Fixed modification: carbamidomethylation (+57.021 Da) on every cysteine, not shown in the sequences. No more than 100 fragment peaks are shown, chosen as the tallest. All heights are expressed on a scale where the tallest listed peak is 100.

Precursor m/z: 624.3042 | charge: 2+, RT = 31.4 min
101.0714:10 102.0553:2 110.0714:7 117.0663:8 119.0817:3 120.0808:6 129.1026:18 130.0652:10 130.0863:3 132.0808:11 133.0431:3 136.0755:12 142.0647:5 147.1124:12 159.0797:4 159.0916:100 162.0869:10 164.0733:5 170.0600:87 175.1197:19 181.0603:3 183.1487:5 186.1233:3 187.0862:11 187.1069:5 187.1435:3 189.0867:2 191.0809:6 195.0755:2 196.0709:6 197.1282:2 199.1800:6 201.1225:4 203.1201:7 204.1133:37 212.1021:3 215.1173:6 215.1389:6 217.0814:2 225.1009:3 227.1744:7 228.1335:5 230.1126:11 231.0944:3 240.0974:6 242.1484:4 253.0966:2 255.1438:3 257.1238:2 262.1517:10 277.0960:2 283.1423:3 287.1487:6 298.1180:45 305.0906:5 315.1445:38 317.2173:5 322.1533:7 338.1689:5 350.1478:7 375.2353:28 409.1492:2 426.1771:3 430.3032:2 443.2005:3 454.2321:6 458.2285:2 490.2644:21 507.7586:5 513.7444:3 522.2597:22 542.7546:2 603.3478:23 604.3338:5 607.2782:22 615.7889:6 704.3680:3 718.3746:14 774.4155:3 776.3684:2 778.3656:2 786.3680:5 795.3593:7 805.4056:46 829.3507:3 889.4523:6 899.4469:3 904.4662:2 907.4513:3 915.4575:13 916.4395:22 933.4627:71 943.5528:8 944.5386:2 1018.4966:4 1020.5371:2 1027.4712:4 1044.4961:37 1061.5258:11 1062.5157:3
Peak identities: 175.1197 -> y1 +R, 262.1517 -> y2 +S, 375.2353 -> y3 +L, 490.2644 -> y4 +D, 603.3478 -> y5 +I, 718.3746 -> y6 +D, 805.4056 -> y7 +S, 933.4627 -> y8 +Q, 1061.5258 -> y9 +Q, 315.1445 -> b2 +WQ, 443.2005 -> b3 +Q, 915.4575 -> y8-H2O, 916.4395 -> y8-NH3, 458.2285 -> y8-H2O++, 1044.4961 -> y9-NH3, 522.2597 -> y9-H2O++, 298.1180 -> b2-NH3, 426.1771 -> b3-NH3, 287.1487 -> a2, 615.7889 -> precursor-NH3++, 201.1225 -> internal LS, 257.1238 -> internal QQ, 101.0714 -> immonium Q, 159.0916 -> immonium W
Suggested sequence: WQQSDIDLSR
P(correct): 99%
Modifications: none
Chemical formula: C53H82N16O19
Calculated monoisotopic mass: 1246.5942 Da
Bond coverage: 9 of 9
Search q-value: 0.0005
Termini: one end was not made by the enzyme
Order not fixed by the main ion series: none

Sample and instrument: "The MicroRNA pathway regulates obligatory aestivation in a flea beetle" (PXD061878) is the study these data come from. The origin of the sample is Psylliodes chrysocephalus. Conditions of this sample: material: whole body, adult females (pool of 4). Protein digestion was performed with trypsin. Peptides were fragmented with HCD and the spectra were recorded on Q Exactive.